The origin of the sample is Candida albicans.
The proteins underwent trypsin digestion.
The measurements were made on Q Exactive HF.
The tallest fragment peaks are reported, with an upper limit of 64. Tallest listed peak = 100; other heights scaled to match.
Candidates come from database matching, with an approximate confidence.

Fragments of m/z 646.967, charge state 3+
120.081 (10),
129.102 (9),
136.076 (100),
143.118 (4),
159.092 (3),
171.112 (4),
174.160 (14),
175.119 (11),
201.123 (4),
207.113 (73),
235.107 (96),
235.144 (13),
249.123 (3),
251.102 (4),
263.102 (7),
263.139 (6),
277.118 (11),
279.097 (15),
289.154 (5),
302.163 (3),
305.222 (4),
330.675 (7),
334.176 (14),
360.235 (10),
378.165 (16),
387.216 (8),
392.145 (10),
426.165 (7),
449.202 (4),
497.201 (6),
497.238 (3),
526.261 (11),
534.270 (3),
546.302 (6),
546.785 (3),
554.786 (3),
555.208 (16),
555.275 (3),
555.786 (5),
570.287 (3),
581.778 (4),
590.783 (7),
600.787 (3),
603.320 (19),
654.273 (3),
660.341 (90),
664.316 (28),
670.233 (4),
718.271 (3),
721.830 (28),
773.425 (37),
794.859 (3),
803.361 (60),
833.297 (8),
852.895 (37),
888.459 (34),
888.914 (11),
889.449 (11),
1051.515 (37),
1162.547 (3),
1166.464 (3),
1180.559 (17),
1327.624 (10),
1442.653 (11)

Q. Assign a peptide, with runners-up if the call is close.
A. YAVYDFEYDIGGGEGKR [high, 99%]

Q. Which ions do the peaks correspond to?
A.
imm F	120.081
imm Y	136.076
AV-CO internal	143.118
AV internal	171.112
y_1	175.119
a_2	207.113
b_2	235.107
VY-CO internal	235.144
FE-CO internal	249.123
YD-CO internal	251.102
DF internal	263.102
VY internal	263.139
FE internal	277.118
YD internal	279.097
y_6 2+	302.163
y_7 2+	330.675
b_3	334.176
y_3	360.235
VYD internal	378.165
y_8 2+	387.216
DFE internal	392.145
YDF internal	426.165
AVYD internal	449.202
b_4	497.238
y_10 2+	526.261
y_5	546.302
YDFE internal	555.208
y_11-H2O 2+	581.778
y_11 2+	590.783
y_6	603.320
y_7	660.341
y_12 2+	664.316
y_13 2+	721.830
y_8	773.425
y_14 2+	803.361
y_15 2+	852.895
y_9	888.459
y_10	1051.515
y_11-H2O	1162.547
b_9	1166.464
y_11	1180.559
y_12	1327.624
y_13	1442.653